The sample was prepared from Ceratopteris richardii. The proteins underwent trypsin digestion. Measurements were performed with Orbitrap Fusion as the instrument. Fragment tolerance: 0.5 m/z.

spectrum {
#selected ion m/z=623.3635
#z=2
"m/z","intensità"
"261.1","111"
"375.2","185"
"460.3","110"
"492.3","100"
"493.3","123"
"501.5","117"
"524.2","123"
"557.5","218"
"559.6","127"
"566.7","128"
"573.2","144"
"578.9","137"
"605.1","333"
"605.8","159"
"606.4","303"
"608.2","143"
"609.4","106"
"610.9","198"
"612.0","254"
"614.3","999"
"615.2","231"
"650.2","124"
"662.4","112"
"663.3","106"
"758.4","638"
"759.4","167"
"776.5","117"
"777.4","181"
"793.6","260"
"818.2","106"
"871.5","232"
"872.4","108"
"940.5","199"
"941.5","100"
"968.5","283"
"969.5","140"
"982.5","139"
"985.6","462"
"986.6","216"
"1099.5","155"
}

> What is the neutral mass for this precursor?
1244.712 Da, where the mass equals 2 times (m/z − 1.00728).

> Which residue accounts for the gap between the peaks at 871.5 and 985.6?
Between the peaks lies a gap of 114.1, matching asparagine (N), for which the residue mass is 114.0.

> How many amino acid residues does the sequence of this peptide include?
A total of 11 residues.

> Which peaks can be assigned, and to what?
| m/z | ion |
|---|---|
| 614.3 | prec-H2O 2+ |
| 758.4 | y7 |
| 985.6 | y9 |
| 968.5 | b9-H2O or y9-NH3 |
| 871.5 | y8 |
| 375.2 | b3 |
| 759.4 | y7 M+1 |
| 1099.5 | b10 |
| 493.3 | y9 2+ |
| 261.1 | b2 |
| 460.3 | a4 |
| 872.4 | y8 M+1 |

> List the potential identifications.
IFNLGQEALLK
Certainty: 0.99

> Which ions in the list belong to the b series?
b2, b3 and b10.